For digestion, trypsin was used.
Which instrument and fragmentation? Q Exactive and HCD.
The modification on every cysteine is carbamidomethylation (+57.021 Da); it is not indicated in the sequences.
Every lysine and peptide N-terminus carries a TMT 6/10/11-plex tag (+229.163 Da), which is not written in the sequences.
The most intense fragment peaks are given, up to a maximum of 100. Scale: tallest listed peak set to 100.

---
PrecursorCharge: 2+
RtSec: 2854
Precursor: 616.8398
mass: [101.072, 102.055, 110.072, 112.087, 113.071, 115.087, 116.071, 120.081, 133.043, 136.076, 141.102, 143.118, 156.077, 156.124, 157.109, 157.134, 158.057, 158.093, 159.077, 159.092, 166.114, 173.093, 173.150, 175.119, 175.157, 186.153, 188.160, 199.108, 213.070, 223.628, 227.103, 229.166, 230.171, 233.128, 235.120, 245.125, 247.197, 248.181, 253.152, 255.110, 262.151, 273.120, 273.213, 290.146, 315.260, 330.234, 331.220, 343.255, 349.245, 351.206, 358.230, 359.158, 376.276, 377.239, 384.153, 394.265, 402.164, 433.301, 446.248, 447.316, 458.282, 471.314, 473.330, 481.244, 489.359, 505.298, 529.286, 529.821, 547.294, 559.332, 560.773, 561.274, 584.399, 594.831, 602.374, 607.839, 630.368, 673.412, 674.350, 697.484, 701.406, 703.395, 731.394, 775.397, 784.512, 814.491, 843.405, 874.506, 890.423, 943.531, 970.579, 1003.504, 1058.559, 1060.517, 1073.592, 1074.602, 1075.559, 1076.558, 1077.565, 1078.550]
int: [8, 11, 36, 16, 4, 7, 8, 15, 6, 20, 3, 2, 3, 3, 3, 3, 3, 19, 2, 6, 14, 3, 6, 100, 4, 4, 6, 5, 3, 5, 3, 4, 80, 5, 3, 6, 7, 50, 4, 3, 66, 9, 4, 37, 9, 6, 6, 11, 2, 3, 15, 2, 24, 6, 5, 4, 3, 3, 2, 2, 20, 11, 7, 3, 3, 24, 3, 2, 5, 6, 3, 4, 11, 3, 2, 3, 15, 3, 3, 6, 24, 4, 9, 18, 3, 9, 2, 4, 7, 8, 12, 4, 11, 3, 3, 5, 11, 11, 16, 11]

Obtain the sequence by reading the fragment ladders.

A precursor at m/z 616.8398 with charge 2+ means a neutral mass of 1231.665 Da.

y-ion ladder, read starting at the C-terminus, from H2O plus a proton (19.018):
y1 175.119: +156.101 = R
y2 290.146: +115.027 = D
y? 674.350: +384.204 = a gap of unknown composition
y? 775.397: +101.047 = T
y? 890.423: +115.026 = D
MH+ exceeds the last y ion by 342.25, corresponding to L/I with the terminal +229.16

b-ion ladder, read starting at the N-terminus, from a single proton (1.007):
b1 343.255: +342.248 = L/I with the terminal +229.16
b2 458.282: +115.027 = D
b3 559.332: +101.050 = T
b4 630.368: +71.036 = A
b5 701.406: +71.038 = A
b6 814.491: +113.085 = L/I
b7 943.531: +129.040 = E
b8 1058.559: +115.028 = D
End of the b ladder to MH+ - H2O: 156.10 = R

The peptide assignment is LDTAALEDR, for which the calculated mass is 1231.661 Da. Caveat: nothing in these steps tells L from I.

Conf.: almost certain
Assignments: 102.055 = E immonium | 112.087 = R-NH3 immonium | 157.109 = y1-H2O+ | 158.093 = y1-NH3+ | 175.119 = y1+ | 230.171 = tag ion | 273.120 = y2-NH3+ | 290.146 = y2+ | 315.260 = a1+ | 343.255 = b1+ | 359.158 = int. DTAA | 402.164 = y3-NH3+ | 458.282 = b2+ | 559.332 = b3+ | 602.374 = a4+ | 607.839 = precursor-H2O++ | 630.368 = b4+ | 673.412 = a5+ | 674.350 = y6+ | 701.406 = b5+ | 775.397 = y7+ | 814.491 = b6+ | 890.423 = y8+ | 943.531 = b7+ | 1058.559 = b8+
Likely also present: QLLLSADSR (2+), giving 262.151 = y2+ | 471.314 = b2+ | 584.399 = b3+ | 697.484 = b4+ | 784.512 = b5+ | 874.506 = y8+ | 970.579 = b7+